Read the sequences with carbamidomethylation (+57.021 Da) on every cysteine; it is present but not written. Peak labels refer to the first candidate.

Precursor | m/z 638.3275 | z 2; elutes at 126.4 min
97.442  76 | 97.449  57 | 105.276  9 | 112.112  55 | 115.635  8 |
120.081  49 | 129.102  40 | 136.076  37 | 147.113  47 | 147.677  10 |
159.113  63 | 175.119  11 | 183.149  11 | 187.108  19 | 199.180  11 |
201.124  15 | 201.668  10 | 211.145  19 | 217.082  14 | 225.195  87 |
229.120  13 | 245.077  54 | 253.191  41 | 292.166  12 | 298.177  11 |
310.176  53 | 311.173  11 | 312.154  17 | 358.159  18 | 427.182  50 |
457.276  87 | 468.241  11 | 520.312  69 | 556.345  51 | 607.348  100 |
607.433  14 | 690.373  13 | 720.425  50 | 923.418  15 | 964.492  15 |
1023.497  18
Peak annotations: 147.11 is y(1) +K, 310.18 is y(2) +Y, 520.31 is y(4) +PI, 607.35 is y(5) +S, 720.43 is y(6) +L, 964.49 is y(8) +DE, 312.15 is b(3) +[Gln->pyro-Glu]-QSL, 427.18 is b(4) +D, 129.10 is y(1)-H2O, 292.17 is y(2)-H2O, 298.18 is internal LSP, 358.16 is internal LDE, 136.08 is immonium Y
Interpretation: [Gln->pyro-Glu]-QSLDELSPIYK
Estimated confidence: almost certain
Formula: C58H90N12O20; Calculated monoisotopic mass: 1274.6394 Da; Mass error: +0.8 ppm; Backbone bonds with an ion: 7 of 10; Source protein: GTP-binding protein Di-Ras1 (Diras1, Q91Z61); Protein positions: 92-102; Neutral mass: 1274.640 Da; Residues the ladder does not order: Q1-L3, P8-I9

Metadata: This sample is of Mus musculus origin. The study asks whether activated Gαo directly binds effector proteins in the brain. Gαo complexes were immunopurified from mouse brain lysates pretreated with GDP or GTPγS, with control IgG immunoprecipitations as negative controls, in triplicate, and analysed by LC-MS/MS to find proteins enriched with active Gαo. Digestion enzyme: trypsin. Mass spectrometer: Q Exactive Plus. Fragmentation method: HCD.